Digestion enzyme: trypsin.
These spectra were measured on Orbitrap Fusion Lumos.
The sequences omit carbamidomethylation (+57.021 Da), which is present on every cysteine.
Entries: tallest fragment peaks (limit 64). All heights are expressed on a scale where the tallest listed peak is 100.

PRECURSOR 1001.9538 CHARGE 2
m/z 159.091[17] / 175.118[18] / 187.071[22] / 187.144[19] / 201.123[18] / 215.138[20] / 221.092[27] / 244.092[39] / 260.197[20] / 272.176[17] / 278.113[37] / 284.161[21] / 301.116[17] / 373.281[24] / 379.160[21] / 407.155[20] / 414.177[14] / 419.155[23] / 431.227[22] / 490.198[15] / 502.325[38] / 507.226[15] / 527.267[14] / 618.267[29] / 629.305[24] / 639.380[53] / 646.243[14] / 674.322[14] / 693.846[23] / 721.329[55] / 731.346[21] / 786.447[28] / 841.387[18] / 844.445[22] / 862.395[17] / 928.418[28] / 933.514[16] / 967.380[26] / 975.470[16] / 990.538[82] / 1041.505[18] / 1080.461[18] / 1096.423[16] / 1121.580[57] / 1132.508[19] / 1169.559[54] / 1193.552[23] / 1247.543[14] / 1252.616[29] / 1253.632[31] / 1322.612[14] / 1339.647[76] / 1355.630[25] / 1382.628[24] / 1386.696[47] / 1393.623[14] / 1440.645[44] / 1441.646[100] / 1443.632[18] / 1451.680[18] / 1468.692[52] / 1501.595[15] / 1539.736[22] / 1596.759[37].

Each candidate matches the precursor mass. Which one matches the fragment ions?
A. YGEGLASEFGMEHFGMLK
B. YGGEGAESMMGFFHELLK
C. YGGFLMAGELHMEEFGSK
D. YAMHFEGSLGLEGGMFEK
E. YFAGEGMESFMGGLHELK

The answer is YGGEGAESMMGFFHELLK, option B. A count of matched b and y ions gives 4 for A, 17 for B, 2 for C, 0 for D and 2 for E.

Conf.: 0.99
Annotated peaks: 260.197 [y2 +LK]; 373.281 [y3 +L]; 502.325 [y4 +E]; 639.380 [y5 +H]; 786.447 [y6 +F]; 933.514 [y7 +F]; 990.538 [y8 +G]; 1121.580 [y9 +M]; 1252.616 [y10 +M]; 1339.647 [y11 +S]; 1468.692 [y12 +E]; 1539.736 [y13 +A]; 1596.759 [y14 +G]; 221.092 [b2 +YG]; 278.113 [b3 +G]; 407.155 [b4 +E]; 1501.595 [b14]; 1322.612 [y11-NH3]; 1451.680 [y12-NH3]; 646.243 [b7-H2O]; 379.160 [a4]; 244.092 [GGE internal]; 301.116 [GGEG internal]; 414.177 [FHE internal]; 419.155 [AESM internal]